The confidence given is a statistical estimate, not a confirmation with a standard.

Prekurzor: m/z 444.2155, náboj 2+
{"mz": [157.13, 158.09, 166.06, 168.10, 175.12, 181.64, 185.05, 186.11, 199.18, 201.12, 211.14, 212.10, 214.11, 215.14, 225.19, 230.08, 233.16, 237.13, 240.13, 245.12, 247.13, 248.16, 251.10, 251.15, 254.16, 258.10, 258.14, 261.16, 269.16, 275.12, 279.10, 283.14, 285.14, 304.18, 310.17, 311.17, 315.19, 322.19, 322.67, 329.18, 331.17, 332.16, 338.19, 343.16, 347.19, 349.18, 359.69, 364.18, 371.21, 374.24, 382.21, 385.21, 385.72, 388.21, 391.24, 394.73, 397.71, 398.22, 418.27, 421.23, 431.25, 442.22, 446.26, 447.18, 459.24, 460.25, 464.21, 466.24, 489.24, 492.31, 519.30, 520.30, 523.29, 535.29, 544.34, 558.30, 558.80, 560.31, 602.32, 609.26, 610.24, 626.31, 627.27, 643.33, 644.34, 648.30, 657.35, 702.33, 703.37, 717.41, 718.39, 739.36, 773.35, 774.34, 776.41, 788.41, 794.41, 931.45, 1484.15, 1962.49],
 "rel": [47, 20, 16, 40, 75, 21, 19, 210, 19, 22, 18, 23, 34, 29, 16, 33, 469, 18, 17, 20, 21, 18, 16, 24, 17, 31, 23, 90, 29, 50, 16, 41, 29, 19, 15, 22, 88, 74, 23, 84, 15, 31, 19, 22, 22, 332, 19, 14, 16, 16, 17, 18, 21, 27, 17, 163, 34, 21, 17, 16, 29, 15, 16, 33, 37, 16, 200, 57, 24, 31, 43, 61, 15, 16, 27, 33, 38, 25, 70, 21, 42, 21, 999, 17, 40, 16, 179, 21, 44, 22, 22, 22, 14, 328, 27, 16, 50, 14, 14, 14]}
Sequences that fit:
1) LFYDSSR, 99%
Modifications: none; Monoisotopic mass: 886.4185 Da; Precursor error: -2.3 ppm; Bonds covered: 5 of 6; Taxon: Saccharomyces cerevisiae; Neutral mass: 886.416 Da; Order taken from the database: none
Labelled peaks: 627.27 is y5+ | 233.16 is a2+ | 349.18 is y3+ | 774.34 is y6+ | 464.21 is y4+ | 261.16 is b2+ | 175.12 is y1+ | 610.24 is y5-NH3+ | 447.18 is y4-NH3+ | 332.16 is y3-NH3+ | 609.26 is y5-H2O+ | 245.12 is y2-NH3+ | 158.09 is y1-NH3+ | 331.17 is y3-H2O+

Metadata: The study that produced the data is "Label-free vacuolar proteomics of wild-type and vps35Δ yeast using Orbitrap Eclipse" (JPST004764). The sample analysed here came from Saccharomyces cerevisiae. The protease here was trypsin. MS2 spectra: HCD, acquired on Orbitrap Eclipse.